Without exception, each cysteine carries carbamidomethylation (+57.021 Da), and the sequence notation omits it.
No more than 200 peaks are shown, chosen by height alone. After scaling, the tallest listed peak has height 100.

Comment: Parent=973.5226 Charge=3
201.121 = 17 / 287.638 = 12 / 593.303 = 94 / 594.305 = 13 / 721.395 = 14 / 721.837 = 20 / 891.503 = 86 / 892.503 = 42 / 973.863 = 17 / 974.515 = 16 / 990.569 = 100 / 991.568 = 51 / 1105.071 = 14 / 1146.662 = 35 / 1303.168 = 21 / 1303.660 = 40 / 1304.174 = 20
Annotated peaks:
y5+	593.303
y6+ +K	721.395
y8+ +GI	891.503
y9+ +V	990.569
y11+ +GV	1146.662
y26++	1303.168
b2+ +LS	201.121
y5+ isotope	594.305
y8+ isotope	892.503
y9+ isotope	991.568
y26++ isotope	1303.660
Matches: {"LSLGSDTGGSIRQPAAFNGVVGIKPTYGR": 0.90}
Mass error: +1.7 ppm; Intensity explained: 84%; Bond coverage: 7 of 28; Observed mass: 2917.546 Da

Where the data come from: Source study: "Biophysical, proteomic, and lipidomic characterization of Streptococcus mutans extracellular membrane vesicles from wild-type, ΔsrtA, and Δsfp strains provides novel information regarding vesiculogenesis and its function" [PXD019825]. Source organism: Streptococcus mutans serotype C. Sample details: material: cytoplasmic membrane; medium: Terleckyj defined medium; genotype: sfp deletion. The proteins underwent trypsin digestion. The instrument was Q Exactive HF.